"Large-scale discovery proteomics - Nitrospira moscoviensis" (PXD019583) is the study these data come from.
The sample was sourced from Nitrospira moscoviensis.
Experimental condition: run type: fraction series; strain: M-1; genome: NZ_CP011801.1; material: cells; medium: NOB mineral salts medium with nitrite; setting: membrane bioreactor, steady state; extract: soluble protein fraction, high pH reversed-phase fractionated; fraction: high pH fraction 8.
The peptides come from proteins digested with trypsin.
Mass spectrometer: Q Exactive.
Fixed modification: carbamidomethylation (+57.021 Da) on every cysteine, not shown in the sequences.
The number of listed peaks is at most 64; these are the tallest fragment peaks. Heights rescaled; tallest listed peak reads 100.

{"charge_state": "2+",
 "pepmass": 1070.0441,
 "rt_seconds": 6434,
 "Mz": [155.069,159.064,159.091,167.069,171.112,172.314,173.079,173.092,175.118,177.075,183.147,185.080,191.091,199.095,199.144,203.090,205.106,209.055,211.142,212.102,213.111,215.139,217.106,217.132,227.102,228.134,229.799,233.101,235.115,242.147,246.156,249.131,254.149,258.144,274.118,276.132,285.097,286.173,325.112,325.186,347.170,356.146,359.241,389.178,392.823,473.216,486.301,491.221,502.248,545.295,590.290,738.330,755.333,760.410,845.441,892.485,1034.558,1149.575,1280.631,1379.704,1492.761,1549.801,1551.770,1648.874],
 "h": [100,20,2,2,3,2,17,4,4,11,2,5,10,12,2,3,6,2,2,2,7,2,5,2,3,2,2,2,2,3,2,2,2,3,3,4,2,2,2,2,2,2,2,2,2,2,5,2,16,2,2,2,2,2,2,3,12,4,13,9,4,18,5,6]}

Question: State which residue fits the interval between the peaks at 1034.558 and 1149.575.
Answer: The match is aspartate (D): gap 115.017, residue mass 115.027.

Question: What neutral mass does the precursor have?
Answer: The neutral mass is 2138.074 Da, from (m/z − 1.00728) × 2.

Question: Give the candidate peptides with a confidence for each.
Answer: GSFQAVGLVMDAASFLGELAR
Assignment confidence: almost certain, 99%

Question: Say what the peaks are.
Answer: 175.118 y1 | 228.134 internal-AVG | 246.156 y2 | 274.118 b3-H2O | 347.170 internal-FQA | 359.241 y3 | 473.216 b5-H2O | 491.221 b5 | 545.295 y5 | 590.290 b6 | 760.410 b8 | 892.485 y8 | 1034.558 y10 | 1149.575 y11 | 1280.631 y12 | 1379.704 y13 | 1492.761 y14 | 1549.801 y15 | 1648.874 y16

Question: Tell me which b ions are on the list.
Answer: b5, b6 and b8.

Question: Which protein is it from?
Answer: ornithine cyclodeaminase (NITMOv2_0476, A0A0K2G8K6), residues 388 to 408.